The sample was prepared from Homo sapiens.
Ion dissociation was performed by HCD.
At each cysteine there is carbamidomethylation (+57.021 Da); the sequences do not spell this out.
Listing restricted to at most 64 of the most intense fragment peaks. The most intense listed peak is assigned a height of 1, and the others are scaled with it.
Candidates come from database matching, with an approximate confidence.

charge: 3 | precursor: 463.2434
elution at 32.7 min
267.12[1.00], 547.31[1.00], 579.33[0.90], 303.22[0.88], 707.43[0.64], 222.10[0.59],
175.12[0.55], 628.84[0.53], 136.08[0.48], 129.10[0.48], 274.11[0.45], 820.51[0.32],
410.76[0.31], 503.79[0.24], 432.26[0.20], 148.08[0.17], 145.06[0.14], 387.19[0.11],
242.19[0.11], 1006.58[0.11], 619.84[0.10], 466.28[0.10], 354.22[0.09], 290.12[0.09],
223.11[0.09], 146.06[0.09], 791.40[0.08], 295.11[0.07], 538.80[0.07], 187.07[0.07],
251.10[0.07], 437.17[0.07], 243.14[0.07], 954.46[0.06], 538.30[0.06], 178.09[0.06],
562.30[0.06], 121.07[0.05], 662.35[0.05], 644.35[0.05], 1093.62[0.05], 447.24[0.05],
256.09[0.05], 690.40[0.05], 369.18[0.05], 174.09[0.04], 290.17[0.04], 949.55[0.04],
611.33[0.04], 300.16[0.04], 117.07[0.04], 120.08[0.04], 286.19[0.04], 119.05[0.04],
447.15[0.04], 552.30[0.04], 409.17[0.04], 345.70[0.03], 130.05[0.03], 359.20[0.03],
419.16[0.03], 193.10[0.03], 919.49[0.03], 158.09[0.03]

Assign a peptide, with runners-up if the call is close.
MYSGELKFEKR
Assignment confidence: 0.99
Runners-up: n/a

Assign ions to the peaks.
117.07 internal SG-CO | 120.08 immonium F | 136.08 immonium Y | 145.06 internal SG | 158.09 y1-NH3 | 175.12 y1 | 187.07 internal GE | 223.11 internal YS-CO | 242.19 internal LK | 243.14 internal EL | 251.10 internal YS | 256.09 internal SGE-H2O | 267.12 a2 | 274.11 internal SGE | 286.19 y2-NH3 | 290.17 y4++ | 295.11 b2 | 300.16 internal GEL | 303.22 y2 | 345.70 y5-NH3++ | 354.22 y5++ | 387.19 internal SGEL | 410.76 y6++ | 432.26 y3 | 437.17 internal YSGE | 466.28 y7-H2O++ | 503.79 y8++ | 538.30 y9-H2O++ | 538.80 y9-NH3++ | 547.31 y9++ | 562.30 y4-NH3 | 579.33 y4 | 619.84 y10-H2O++ | 628.84 y10++ | 690.40 y5-NH3 | 707.43 y5 | 820.51 y6 | 949.55 y7 | 1006.58 y8 | 1093.62 y9

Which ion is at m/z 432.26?
The peak at m/z 432.26 is y3: the last 3 residues (EKR), charge 1+.

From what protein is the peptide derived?
Inosine-5'-monophosphate dehydrogenase 1 (IMPDH1, P20839), residues 483 to 493; the same sequence is also encoded elsewhere (other genes: 1).

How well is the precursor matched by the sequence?
Error in ppm: +8.5 (calculated m/z 463.2395).